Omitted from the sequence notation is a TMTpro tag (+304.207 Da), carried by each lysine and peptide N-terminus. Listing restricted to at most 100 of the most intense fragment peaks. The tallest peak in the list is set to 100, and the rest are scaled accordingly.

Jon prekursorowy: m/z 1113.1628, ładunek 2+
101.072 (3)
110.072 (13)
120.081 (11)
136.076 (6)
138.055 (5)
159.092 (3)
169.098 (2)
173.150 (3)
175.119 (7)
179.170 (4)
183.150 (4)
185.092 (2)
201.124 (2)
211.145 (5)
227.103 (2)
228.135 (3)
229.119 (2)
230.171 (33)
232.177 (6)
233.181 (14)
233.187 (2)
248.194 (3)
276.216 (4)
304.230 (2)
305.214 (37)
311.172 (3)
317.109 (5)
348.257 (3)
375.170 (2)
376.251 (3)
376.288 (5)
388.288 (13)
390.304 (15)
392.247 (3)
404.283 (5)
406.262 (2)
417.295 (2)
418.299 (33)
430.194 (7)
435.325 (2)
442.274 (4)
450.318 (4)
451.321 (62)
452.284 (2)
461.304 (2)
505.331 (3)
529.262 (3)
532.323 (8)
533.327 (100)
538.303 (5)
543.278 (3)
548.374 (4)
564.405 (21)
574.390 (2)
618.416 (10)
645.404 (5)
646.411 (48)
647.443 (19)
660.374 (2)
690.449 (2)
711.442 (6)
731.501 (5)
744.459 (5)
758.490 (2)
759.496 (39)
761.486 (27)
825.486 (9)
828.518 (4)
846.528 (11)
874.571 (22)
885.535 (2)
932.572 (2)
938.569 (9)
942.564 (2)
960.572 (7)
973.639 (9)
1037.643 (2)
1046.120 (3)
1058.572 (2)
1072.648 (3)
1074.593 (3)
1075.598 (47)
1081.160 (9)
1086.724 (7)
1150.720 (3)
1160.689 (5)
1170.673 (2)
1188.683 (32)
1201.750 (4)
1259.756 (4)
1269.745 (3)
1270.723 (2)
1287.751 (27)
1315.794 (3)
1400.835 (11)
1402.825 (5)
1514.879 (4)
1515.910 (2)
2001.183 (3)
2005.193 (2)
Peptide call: LDILSNDLVINM[Oxidation]LK
Estimated probability: 99%
Elemental formula: C87[13C]14H175N19[15N]4O29S
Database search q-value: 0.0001
Order not fixed by the main ion series: none
Peaks accounted for: b2 533.327 | y1 451.321 | b3 646.411 | b7 1075.598 | b4 759.496 | whole tag 305.214 | b1 418.299 | b8 1188.683 | y4-CH4SO 761.486 | b9 1287.751 | y5-CH4SO 874.571 | y2 564.405 | y3-CH4SO 647.443 | a1 390.304 | b5 846.528 | b10 1400.835 | a3 618.416 | parent-CH4SO++ 1081.160 | y4 825.486 | y6-CH4SO 973.639 | y5 938.569 | y7-CH4SO 1086.724 | b6 960.572 | internal LSND 430.194 | y3 711.442 | a4 731.501 | internal SND 317.109 | y10-CH4SO 1402.825 | a8 1160.689 | a9 1259.756 | b5-H2O 828.518 | b11 1514.879 | y8-CH4SO 1201.750 | a2 505.331 | internal IN 228.135 | y9-CH4SO 1315.794 | b9-H2O 1269.745 | y7 1150.720 | b7-NH3 1058.572 | internal LS 201.124 | y6 1037.643 | b9-NH3 1270.723 | internal INM[Oxidation] 375.170 | internal DI 229.119 | y11-CH4SO 1515.910 | b8-H2O 1170.673 | b6-H2O 942.564 | a6 932.572

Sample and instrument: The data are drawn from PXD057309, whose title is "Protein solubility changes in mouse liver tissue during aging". Sample species: Mus musculus. Experimental condition: run type: fraction series; material: liver; fraction: 15. Digestion protease: trypsin. The instrument in this experiment was Orbitrap Exploris 480; ions were fragmented by HCD.